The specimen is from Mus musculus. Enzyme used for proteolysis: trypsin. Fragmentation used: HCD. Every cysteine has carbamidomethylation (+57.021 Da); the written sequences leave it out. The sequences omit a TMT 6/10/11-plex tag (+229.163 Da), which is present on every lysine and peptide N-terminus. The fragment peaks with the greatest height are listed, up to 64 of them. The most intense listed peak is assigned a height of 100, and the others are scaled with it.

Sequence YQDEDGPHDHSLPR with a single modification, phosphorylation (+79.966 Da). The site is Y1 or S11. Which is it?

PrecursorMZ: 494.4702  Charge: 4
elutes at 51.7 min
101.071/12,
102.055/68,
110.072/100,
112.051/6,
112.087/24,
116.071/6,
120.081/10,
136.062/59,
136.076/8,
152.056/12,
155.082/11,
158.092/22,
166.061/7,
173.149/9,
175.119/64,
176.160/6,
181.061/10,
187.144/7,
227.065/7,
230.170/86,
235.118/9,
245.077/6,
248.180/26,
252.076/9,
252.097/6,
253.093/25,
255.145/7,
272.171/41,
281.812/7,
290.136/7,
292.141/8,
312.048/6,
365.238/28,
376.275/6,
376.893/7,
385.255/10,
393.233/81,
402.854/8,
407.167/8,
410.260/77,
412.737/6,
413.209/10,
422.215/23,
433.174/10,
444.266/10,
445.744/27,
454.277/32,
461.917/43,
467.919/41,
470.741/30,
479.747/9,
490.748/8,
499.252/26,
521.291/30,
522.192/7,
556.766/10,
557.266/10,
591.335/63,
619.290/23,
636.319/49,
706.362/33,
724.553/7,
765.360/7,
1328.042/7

Localized to S11: YQDEDGPHDHS[+79.9663]LPR. b1 at 393.233, b2 at 521.291 and b3 at 636.319 can be matched with the modification on S11, but not with it on Y1.

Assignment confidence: high, 99%
Interpreted peaks:
* 110.072 = H immonium
* 230.170 = intact tag
* 393.233 = b1
* 102.055 = E immonium
* 175.119 = y1
* 591.335 = y5-H3PO4
* 636.319 = b3
* 272.171 = y2
* 706.362 = y6-H3PO4
* 454.277 = y4-H3PO4
* 470.741 = y8-H3PO4(2+)
* 521.291 = b2
* 365.238 = a1
* 499.252 = y9-H3PO4(2+)
* 253.093 = internal-HD
* 112.087 = R-NH3 immonium
* 422.215 = y7-H3PO4(2+)
* 619.290 = b3-NH3
* 158.092 = y1-NH3
* 101.071 = Q immonium
* 155.082 = internal-GP
* 557.266 = y10-H3PO4(2+) 13C
* 556.766 = y10-H3PO4(2+)
* 385.255 = y3
* 235.118 = internal-PH
* 136.076 = Y immonium
* 407.167 = internal-DGPH
* 292.141 = internal-GPH
* 255.145 = y2-NH3
* 765.360 = b4
* 227.065 = internal-DE-H2O
* 245.077 = internal-DE